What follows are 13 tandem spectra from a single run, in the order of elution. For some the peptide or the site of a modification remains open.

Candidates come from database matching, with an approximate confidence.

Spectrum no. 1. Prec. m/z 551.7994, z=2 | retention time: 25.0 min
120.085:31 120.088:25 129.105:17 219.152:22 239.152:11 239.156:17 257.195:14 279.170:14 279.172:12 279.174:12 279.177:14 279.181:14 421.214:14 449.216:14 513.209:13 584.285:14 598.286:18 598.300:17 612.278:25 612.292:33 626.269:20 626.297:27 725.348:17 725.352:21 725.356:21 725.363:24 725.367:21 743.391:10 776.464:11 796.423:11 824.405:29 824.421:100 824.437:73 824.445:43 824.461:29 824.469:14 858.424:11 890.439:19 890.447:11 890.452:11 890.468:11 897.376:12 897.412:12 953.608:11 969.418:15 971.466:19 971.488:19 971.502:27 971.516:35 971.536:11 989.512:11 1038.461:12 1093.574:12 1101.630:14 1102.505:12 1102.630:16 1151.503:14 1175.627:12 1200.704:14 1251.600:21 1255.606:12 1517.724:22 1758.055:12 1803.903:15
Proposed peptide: IVM[Oxidation]EHVVFL
Probability: 90%
Precursor error: -4.5 ppm
Interpreted peaks:
ion	m/z
y2+	279.170
y7+	890.447
y8+	989.512
b5+	626.297
b6+	725.367
b7+	824.437
b8+	971.502
a5+	598.300

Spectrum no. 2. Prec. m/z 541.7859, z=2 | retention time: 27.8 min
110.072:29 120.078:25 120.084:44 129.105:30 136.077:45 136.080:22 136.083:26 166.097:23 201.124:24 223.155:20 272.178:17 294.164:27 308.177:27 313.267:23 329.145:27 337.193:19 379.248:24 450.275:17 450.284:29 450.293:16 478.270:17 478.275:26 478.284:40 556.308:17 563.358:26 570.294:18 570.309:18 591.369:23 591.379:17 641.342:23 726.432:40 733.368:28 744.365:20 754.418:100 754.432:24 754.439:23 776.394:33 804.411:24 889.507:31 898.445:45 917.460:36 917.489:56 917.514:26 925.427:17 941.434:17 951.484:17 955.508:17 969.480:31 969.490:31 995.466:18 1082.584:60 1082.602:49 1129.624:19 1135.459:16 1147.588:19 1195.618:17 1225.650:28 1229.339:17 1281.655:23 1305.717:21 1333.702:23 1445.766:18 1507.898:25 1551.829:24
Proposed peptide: IAVGHIYYF
Probability: 95%
Precursor error: -2.2 ppm
Interpreted peaks:
ion	m/z
y2+	329.145
y7+	898.445
y8+	969.480
b5+	478.275
b6+	591.369
b7+	754.418
b8+	917.489
a5+	450.284
a7+	726.432
imm H	110.072
imm F	120.078
imm Y	136.077

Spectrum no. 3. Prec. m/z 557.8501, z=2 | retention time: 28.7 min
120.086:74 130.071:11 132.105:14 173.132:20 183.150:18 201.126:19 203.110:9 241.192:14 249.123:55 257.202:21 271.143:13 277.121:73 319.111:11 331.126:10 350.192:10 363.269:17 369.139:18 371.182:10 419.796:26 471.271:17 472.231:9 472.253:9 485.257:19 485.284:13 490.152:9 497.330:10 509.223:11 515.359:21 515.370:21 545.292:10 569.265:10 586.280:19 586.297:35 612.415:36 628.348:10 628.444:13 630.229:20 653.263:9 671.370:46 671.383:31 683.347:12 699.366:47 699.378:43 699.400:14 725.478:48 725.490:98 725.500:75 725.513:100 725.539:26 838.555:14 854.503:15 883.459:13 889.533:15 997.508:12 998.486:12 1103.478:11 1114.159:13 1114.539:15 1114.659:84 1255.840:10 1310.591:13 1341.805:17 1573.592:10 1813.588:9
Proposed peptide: FEIPIKVRL
Probability: 80%
Interpreted peaks:
ion	m/z
y4+	515.370
y5+	628.444
y6+	725.500
y7++	419.796
b2+	277.121
a2+	249.123

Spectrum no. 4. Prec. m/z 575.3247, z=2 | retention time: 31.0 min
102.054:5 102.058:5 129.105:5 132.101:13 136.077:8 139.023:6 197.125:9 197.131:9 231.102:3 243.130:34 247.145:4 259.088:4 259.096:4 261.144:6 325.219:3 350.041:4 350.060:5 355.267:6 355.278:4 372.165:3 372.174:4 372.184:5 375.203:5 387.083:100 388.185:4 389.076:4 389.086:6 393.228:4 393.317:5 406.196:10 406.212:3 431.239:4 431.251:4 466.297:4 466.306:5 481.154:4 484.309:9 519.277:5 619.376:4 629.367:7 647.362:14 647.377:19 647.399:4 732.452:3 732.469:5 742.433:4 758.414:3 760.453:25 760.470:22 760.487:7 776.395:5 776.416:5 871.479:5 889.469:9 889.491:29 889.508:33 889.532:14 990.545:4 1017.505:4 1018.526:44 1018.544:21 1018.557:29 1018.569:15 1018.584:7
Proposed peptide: KLLEYIEEI
Probability: 98%
Precursor error: +1.7 ppm
Interpreted peaks:
ion	m/z
y1+	132.101
y2+	261.144
b3+	355.267
b4+	484.309
b5+	647.377
b6+	760.453
b7+	889.508
b8+	1018.544
y2-H2O+	243.130
y3-H2O+	372.174
b4-H2O+	466.306
b5-H2O+	629.367
b7-H2O+	871.479
a5+	619.376
a8+	990.545
int. LEY-H2O	388.185
int. LEY	406.196
int. LLEY	519.277
imm E	102.054
imm Y	136.077

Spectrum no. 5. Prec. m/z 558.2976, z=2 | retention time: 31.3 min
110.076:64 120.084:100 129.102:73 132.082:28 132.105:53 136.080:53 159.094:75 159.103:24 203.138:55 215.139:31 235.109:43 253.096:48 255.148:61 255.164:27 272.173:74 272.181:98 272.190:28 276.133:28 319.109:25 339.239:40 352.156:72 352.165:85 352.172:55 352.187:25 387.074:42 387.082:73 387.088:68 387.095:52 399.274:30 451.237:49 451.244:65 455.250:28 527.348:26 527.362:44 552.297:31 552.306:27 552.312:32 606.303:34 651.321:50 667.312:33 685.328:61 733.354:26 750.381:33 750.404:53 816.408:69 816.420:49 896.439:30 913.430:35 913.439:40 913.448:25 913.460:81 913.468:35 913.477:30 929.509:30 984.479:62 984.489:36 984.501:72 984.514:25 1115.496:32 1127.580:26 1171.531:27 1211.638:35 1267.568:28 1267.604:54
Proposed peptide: WLVDHVYAI
Probability: 95%
Precursor error: -0.4 ppm
Interpreted peaks:
ion	m/z
y2+	203.138
y7+	816.420
y8+	929.509
b5+	651.321
b7+	913.460
b8+	984.489
a2+	272.173

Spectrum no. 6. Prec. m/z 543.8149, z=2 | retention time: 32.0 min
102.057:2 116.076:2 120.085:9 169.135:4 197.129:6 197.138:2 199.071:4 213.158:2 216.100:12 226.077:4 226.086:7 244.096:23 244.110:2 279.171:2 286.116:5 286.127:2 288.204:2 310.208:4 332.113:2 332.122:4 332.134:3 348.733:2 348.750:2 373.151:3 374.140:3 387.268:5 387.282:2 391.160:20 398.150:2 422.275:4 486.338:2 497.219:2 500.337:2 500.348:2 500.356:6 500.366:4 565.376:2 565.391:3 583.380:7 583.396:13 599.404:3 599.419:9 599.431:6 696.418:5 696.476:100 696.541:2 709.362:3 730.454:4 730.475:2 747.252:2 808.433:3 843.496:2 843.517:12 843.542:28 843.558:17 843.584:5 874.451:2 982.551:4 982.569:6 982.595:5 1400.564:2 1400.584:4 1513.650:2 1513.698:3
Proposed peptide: NEFPVIVRL
Probability: 90%
Precursor error: -7.4 ppm
Interpreted peaks:
ion	m/z
y2+	288.204
y3+	387.268
y4+	500.356
y5+	599.419
y6+	696.476
y7+	843.542
y7++	422.275
b2+	244.096
b3+	391.160
b2-H2O+	226.086
b3-H2O+	373.151
b3-NH3+	374.140
a2+	216.100
int. PV-CO	169.135
int. PV	197.129
int. VI	213.158

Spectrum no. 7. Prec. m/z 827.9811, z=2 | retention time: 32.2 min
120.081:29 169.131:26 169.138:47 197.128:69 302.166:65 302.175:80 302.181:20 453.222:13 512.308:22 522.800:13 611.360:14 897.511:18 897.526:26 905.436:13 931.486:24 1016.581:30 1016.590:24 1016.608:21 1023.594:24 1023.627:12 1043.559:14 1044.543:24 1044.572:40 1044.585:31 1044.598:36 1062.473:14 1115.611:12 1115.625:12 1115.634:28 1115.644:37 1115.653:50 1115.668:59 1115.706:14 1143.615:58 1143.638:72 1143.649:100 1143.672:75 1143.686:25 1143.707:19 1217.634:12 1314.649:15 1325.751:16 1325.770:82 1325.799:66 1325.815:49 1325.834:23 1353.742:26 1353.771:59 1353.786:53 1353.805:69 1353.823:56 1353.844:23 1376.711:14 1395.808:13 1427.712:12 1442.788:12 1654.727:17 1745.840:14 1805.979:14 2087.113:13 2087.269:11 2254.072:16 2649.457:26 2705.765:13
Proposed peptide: LVEISRAQFVPLPVS
Probability: 85%
Precursor error: +1.4 ppm
Interpreted peaks:
ion	m/z
y3+	302.175
y5+	512.308
y13+	1442.788
b8+	897.511
b9+	1044.585
b9++	522.800
b10+	1143.649
b12+	1353.786
a9+	1016.590
a10+	1115.653
a12+	1325.799
imm F	120.081

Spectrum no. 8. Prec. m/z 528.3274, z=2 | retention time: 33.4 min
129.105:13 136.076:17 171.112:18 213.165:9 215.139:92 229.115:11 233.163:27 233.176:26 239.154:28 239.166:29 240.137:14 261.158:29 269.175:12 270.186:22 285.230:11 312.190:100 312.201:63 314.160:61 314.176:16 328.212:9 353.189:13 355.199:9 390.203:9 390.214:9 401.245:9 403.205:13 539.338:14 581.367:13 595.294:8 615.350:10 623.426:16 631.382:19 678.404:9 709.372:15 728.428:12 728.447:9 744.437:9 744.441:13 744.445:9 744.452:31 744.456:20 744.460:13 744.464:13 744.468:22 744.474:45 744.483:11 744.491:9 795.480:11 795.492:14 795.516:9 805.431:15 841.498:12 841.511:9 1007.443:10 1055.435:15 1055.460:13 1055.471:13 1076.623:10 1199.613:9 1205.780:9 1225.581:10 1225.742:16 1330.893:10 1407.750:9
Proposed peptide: FLEKLLPPV
Probability: 85%
Precursor error: -2.3 ppm
Interpreted peaks:
ion	m/z
y2+	215.139
y3+	312.190
y7+	795.492
b2+	261.158
b3+	390.203
b5+	631.382
b6+	744.464
b7+	841.511
a2+	233.163

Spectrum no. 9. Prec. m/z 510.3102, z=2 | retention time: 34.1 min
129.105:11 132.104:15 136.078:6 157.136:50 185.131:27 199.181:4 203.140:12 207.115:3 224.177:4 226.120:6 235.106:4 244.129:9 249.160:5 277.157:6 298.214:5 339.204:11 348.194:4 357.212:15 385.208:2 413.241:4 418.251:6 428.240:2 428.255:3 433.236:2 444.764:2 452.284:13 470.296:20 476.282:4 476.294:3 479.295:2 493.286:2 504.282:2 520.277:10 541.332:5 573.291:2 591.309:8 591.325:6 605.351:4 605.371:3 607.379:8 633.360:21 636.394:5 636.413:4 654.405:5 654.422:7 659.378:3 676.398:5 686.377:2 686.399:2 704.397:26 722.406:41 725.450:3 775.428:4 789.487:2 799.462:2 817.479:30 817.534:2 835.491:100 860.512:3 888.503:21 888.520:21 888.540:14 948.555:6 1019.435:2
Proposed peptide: ALLDKLYAL
Probability: 95%
Precursor error: -0.4 ppm
Interpreted peaks:
ion	m/z
y1+	132.104
y2+	203.140
y4+	479.295
y5+	607.379
y6+	722.406
y7+	835.491
y7++	418.251
b2+	185.131
b3+	298.214
b4+	413.241
b5+	541.332
b6+	654.422
b7+	817.479
b8+	888.520
b8++	444.764
y3-H2O+	348.194
y6-H2O+	704.397
b6-H2O+	636.413
b7-H2O+	799.462
a2+	157.136
a7+	789.487
int. YA-CO	207.115
int. YA	235.106
int. DK	244.129
int. LY-CO	249.160
int. LY	277.157
int. LDK	357.212
int. LLDK	470.296
int. DKLY	520.277
imm Y	136.078

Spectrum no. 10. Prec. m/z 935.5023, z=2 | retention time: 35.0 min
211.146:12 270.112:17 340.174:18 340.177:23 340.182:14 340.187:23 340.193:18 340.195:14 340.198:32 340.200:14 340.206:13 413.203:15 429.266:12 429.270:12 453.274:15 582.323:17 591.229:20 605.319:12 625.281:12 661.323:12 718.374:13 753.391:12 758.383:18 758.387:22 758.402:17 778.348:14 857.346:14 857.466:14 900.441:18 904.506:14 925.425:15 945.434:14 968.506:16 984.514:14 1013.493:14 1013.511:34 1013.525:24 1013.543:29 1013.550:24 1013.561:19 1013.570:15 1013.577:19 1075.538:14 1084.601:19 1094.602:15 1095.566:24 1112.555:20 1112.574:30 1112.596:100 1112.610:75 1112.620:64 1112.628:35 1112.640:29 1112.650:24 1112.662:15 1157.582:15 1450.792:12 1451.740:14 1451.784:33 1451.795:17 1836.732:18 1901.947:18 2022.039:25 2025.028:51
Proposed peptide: KPINNADFIVPIEIEGT
Probability: 90%
Precursor error: +0.9 ppm
Interpreted peaks:
ion	m/z
y7+	758.387
y8+	857.466
b4+	453.274
b7+	753.391
b8+	900.441
b9+	1013.543
b10+	1112.610
b13+	1451.784
b10-H2O+	1094.602
b10-NH3+	1095.566

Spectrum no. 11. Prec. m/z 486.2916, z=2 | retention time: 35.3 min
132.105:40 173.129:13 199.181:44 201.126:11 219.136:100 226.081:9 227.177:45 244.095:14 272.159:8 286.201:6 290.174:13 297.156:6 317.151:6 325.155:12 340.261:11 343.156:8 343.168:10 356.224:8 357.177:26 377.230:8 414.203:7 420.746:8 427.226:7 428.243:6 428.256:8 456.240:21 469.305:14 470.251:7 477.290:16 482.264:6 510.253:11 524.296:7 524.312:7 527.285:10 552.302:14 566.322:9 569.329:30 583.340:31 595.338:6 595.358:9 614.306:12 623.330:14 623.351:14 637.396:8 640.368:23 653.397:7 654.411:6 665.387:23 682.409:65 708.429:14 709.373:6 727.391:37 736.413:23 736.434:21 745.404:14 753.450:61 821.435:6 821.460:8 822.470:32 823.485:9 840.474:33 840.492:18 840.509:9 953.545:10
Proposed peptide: LLIENVASL
Probability: 95%
Precursor error: -1.3 ppm
Interpreted peaks:
ion	m/z
y2+	219.136
y3+	290.174
y7+	745.404
b2+	227.177
b3+	340.261
b4+	469.305
b5+	583.340
b6+	682.409
b7+	753.450
b8+	840.474
y2-H2O+	201.126
y3-H2O+	272.159
y6-H2O+	614.306
y7-H2O+	727.391
b5-NH3+	566.322
b6-NH3+	665.387
b7-NH3+	736.434
b8-H2O+	822.470
a2+	199.181
prec-H2O++	477.290
int. EN-H2O	226.081
int. EN	244.095
int. IEN	357.177

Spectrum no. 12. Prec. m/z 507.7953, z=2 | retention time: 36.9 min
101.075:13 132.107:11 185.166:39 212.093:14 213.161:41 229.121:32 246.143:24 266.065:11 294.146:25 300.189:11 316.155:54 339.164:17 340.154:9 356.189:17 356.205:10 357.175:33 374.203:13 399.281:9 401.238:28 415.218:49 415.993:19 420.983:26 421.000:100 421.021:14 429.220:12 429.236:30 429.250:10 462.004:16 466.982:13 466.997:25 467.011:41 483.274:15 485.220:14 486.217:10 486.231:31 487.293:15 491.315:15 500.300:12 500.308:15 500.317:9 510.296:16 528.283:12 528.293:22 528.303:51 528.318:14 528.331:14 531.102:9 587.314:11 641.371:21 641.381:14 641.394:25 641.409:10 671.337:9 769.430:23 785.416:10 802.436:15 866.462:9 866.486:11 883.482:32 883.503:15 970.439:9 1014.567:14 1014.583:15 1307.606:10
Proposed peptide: VLSDIIQNL
Probability: 98%
Precursor error: +0.3 ppm
Interpreted peaks:
ion	m/z
y2+	246.143
y3+	374.203
y4+	487.293
y7+	802.436
b2+	213.161
b3+	300.189
b4+	415.218
b5+	528.303
b6+	641.381
b8+	883.482
y2-NH3+	229.121
y3-NH3+	357.175
y7-NH3+	785.416
b5-H2O+	510.296
b8-NH3+	866.462
a2+	185.166
a5+	500.308
prec+	1014.583
int. LSDI	429.236

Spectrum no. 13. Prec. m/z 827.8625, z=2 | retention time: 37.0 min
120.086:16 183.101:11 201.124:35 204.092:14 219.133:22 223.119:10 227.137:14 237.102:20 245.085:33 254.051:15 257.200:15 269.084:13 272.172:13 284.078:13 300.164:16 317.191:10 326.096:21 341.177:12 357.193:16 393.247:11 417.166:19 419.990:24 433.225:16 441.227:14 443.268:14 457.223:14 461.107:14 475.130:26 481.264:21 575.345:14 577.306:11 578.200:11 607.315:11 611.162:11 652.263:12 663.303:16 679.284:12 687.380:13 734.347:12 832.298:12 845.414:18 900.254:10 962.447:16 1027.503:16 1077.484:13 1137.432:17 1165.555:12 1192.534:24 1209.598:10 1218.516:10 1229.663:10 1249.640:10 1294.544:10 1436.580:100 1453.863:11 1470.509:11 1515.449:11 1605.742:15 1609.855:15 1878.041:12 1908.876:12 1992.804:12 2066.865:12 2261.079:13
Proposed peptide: WLGTFEDIDDEDIS
Probability: 90%
Precursor error: +3.5 ppm
Interpreted peaks:
ion	m/z
y2+	219.133
b3+	357.193
b6+	734.347
b9+	1077.484
b12+	1436.580
y2-H2O+	201.124
a2+	272.172
int. DDED	475.130

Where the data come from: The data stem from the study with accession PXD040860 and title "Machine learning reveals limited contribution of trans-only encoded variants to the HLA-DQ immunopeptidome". The sample was sourced from Homo sapiens. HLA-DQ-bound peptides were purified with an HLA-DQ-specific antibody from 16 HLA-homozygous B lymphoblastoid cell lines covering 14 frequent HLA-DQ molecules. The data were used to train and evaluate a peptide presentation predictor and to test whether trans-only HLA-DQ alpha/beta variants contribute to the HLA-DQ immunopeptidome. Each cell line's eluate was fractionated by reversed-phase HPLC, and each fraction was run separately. Experimental condition: run type: fraction series; strain: IHW09084; material: HLA-homozygous B lymphoblastoid cells; medium: RPMI with 15% fetal bovine serum and sodium pyruvate; extract: HLA-DQ-bound peptides (SPVL3 antibody affinity eluate); fraction: RP-HPLC fraction 24. Digestion: none; peptides measured without protease treatment. Note that the instrument was TripleTOF 5600.